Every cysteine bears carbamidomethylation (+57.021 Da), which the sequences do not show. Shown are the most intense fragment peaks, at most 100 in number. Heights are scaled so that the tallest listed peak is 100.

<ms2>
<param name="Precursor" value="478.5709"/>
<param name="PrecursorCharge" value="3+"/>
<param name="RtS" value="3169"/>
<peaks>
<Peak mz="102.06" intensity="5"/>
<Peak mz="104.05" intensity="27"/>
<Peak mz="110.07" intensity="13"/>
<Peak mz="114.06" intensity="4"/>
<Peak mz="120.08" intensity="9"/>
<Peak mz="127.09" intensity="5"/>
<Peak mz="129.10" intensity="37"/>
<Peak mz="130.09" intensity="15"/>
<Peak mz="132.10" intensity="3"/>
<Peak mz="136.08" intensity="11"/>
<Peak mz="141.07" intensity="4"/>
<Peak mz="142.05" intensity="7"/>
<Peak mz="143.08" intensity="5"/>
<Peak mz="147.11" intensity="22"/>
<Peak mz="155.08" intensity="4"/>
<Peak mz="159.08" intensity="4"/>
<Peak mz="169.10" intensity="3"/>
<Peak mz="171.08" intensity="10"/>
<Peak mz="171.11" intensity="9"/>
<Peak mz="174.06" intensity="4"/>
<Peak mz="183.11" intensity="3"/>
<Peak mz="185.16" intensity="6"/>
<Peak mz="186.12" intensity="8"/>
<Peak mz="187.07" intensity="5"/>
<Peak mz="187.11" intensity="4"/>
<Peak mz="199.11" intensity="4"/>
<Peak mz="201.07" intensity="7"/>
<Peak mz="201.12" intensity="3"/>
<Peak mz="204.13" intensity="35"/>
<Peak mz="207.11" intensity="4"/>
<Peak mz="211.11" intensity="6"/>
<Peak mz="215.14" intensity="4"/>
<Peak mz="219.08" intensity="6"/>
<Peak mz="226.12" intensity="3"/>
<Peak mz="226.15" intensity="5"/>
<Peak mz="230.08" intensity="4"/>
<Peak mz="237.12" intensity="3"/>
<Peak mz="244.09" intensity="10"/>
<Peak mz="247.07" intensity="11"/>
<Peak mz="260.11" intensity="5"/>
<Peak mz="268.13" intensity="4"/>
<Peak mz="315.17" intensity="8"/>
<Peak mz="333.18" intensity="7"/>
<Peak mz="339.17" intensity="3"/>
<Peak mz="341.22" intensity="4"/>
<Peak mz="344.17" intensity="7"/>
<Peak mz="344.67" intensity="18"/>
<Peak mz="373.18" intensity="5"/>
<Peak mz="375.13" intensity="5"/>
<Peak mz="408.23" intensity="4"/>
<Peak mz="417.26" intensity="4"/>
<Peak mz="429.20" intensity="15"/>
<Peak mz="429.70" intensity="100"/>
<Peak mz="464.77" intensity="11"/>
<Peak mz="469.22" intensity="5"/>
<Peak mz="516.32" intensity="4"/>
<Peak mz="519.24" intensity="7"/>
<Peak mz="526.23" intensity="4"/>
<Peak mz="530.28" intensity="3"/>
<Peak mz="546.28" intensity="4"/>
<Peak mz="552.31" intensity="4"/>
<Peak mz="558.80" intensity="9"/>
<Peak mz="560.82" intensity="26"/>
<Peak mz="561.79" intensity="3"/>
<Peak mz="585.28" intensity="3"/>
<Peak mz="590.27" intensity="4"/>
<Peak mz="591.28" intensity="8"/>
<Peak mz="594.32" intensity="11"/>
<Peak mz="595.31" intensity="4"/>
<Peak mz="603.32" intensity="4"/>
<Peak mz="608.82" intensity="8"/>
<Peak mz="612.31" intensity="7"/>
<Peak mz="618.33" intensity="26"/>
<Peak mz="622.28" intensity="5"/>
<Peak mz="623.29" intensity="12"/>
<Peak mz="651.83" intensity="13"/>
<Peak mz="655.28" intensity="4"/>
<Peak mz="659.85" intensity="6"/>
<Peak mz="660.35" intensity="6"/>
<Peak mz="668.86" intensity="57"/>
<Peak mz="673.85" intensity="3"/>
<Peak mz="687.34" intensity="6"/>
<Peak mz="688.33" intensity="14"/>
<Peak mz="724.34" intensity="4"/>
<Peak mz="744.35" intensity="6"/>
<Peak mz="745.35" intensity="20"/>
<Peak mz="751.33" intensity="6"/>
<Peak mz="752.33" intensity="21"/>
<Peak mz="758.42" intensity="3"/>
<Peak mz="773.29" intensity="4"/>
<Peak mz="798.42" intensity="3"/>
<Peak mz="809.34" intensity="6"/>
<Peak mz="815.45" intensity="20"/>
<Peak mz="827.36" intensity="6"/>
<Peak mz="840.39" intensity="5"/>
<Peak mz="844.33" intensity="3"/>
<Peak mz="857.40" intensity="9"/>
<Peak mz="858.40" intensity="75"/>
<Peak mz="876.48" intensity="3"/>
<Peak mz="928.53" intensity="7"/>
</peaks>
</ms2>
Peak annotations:
ion	m/z
y1 +K	147.11
y3 +NR	417.26
y4 +V	516.32
y6 +NQ	758.42
y7 +G	815.45
y7++	408.23
y8 +I	928.53
y8++	464.77
y9++ +M	530.28
y10++ +G	558.80
y11++ +A	594.32
y12++ +D	651.83
b2 +MD	247.07
b4 +AG	375.13
y1-H2O	129.10
y1-NH3	130.09
y7-NH3	798.42
b8-NH3	773.29
a2	219.08
immonium M	104.05
Interpretation: MDAGMIGNQVNRK
Probability correct: 99%
Mods: none | Formula: C57H100N20O19S2 | Intensity explained: 22% | Cleavages seen: 10 of 12 | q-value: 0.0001 | Measured neutral mass: 1432.691 Da | Order taken from the database: N8-Q9, N11-R12

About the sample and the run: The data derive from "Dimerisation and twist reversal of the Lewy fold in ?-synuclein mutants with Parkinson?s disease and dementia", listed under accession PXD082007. Source species: Homo sapiens. Conditions of this sample: material: brain; extract: sarkosyl-insoluble fraction; method: label-free LC-MS/MS, Q Exactive Plus. The digest was prepared with trypsin. Fragmentation = HCD.